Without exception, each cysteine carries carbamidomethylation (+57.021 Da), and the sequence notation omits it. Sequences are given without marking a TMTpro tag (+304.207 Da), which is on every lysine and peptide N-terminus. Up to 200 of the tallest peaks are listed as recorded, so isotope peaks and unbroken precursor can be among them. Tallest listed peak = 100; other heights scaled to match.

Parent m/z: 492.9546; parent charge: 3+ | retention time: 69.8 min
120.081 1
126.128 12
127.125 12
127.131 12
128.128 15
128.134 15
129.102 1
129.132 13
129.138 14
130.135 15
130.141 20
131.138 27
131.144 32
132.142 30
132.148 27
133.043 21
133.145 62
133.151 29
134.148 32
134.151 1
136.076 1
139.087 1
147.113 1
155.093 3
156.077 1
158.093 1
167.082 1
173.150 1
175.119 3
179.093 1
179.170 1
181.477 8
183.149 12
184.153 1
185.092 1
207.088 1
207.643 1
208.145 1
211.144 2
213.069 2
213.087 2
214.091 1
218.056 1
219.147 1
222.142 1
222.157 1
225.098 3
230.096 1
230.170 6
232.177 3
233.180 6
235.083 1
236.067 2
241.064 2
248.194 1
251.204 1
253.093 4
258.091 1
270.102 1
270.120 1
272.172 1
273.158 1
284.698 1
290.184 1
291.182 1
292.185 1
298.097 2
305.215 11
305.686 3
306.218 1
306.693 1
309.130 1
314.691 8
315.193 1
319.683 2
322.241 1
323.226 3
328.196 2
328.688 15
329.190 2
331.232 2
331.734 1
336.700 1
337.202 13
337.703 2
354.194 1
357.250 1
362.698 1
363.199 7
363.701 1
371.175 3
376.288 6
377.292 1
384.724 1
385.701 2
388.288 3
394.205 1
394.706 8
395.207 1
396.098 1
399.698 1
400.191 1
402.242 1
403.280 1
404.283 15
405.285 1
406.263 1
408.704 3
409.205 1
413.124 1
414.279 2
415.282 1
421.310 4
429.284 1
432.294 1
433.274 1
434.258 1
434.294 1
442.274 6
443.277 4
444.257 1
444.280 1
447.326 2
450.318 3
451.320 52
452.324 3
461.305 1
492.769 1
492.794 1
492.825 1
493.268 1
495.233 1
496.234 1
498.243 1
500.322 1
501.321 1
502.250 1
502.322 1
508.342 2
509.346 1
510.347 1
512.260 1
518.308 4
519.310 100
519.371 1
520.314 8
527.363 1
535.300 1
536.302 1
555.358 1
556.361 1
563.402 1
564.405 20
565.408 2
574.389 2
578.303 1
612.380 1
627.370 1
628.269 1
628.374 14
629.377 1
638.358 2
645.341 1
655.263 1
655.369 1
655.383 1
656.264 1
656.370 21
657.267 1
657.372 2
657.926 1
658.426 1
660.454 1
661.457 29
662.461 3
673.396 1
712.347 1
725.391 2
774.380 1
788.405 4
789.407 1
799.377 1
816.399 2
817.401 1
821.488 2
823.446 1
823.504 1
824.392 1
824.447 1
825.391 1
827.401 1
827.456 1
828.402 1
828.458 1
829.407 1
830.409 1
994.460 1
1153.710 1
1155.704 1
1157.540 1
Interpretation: VDHCPIK
Probability correct: 0.99
Modifications: only the fixed ones
Elemental formula: C53[13C]14H111N13[15N]4O17S
Monoisotopic mass: 1475.8416 Da
Error: +0.3 ppm
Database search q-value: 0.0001
Residues whose order the peaks leave open: none
Matched peaks: 126.128 reporter, 127.125 reporter, 127.131 reporter, 128.128 reporter, 128.134 reporter, 129.132 reporter, 129.138 reporter, 130.135 reporter, 130.141 reporter, 131.138 reporter, 131.144 reporter, 132.142 reporter, 132.148 reporter, 133.043 immonium C(cam), 133.145 reporter, 133.151 reporter, 134.148 reporter, 134.151 reporter, 183.149 internal-PI-28, 184.153 internal-PI-28 13C, 211.144 internal-PI, 225.098 internal-DH-28, 230.096 internal-CP-28, 253.093 internal-DH, 258.091 internal-CP, 270.102 internal-HC-28, 298.097 internal-HC, 305.215 tag ion, 306.218 tag ion 13C, 319.683 b3-18^2, 328.688 b3^2, 329.190 b3^2 13C, 331.232 y3^2, 331.734 y3^2 13C, 371.175 internal-CPI, 376.288 a1, 377.292 a1 13C, 399.698 b4-18^2, 404.283 b1, 405.285 b1 13C, 408.704 b4^2, 409.205 b4^2 13C, 413.124 internal-DHC, 434.294 y1-17, 451.320 y1, 452.324 y1 13C, 519.310 b2, 520.314 b2 13C, 564.405 y2, 565.408 y2 13C, 628.374 a3, 629.377 a3 13C, 638.358 b3-18, 656.370 b3, 657.372 b3 13C, 661.457 y3, 662.461 y3 13C, 788.405 a4, 789.407 a4 13C, 816.399 b4, 817.401 b4 13C, 821.488 y4

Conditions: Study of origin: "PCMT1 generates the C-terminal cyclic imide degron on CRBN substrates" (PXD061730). The study's record names Homo sapiens and Mus musculus. Conditions of this sample: run type: fraction series; material: hippocampus; tmt channels: wild type and Crbn knockout mice (4 each); fraction: 7. Digestion protease: trypsin. The measurements used Orbitrap Eclipse as the mass spectrometer and HCD for fragmentation.